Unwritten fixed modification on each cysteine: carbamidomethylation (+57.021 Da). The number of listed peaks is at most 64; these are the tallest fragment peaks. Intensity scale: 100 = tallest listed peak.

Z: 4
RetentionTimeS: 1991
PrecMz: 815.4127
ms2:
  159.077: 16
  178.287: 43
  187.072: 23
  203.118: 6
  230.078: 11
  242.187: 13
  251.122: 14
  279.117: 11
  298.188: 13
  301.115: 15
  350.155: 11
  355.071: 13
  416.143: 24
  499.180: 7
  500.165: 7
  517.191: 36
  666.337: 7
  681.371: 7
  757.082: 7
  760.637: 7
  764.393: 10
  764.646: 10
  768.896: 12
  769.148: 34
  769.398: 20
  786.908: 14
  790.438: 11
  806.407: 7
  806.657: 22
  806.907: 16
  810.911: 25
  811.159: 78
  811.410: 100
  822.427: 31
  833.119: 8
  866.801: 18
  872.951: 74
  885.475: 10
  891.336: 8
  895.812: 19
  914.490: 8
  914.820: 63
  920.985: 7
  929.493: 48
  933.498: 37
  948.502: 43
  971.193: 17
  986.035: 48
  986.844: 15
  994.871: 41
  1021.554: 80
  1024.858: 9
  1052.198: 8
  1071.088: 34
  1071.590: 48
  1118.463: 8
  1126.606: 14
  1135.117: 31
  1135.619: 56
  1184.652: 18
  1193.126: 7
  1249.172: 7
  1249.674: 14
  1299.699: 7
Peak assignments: 159.077 a2 | 187.072 b2 | 230.078 internal ND | 301.115 b3 | 416.143 b4 | 499.180 b5-H2O | 500.165 b5-NH3 | 517.191 b5 | 666.337 y11²⁺ | 681.371 y18³⁺ | 757.082 y20³⁺ | 764.393 y6-H2O | 768.896 y28⁴⁺ | 769.148 y28⁴⁺ isotope | 769.398 y28⁴⁺ 2nd isotope | 786.908 y13²⁺ | 810.911 p-H2O⁴⁺ | 811.159 p-NH3⁴⁺ | 811.410 p-NH3⁴⁺ isotope | 822.427 y14²⁺ | 833.119 y22³⁺ | 866.801 y23³⁺ | 872.951 y15²⁺ | 891.336 b9 | 895.812 y24³⁺ | 914.820 y25³⁺ | 920.985 y16-NH3²⁺ | 929.493 y16²⁺ | 948.502 y26³⁺ | 986.035 y17²⁺ | 986.844 y27³⁺ | 1021.554 y18²⁺ | 1024.858 y28³⁺ | 1071.088 y19²⁺ | 1071.590 y19²⁺ isotope | 1118.463 b11 | 1126.606 y20-NH3²⁺ | 1135.117 y20²⁺ | 1135.619 y20²⁺ isotope | 1184.652 y21²⁺ | 1249.172 y22²⁺ | 1249.674 y22²⁺ isotope | 1299.699 y23²⁺
Best match: DANDTGSTEVQVALLTAQINHLQGHFAE[Methyl]HK
Certainty: weak, 40%
Close rivals: DANDTGSTEVQVALLTAQINHLQGHFAEHK[Methyl] - very weak, 15%
These differ only in where the modification sits.

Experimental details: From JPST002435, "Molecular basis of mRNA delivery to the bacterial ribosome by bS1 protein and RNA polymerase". This sample is of Escherichia coli origin. Sample conditions: fraction: peptide SEC fraction 6. Digested with trypsin. MS instrument: Orbitrap Fusion Lumos | fragmentation: HCD.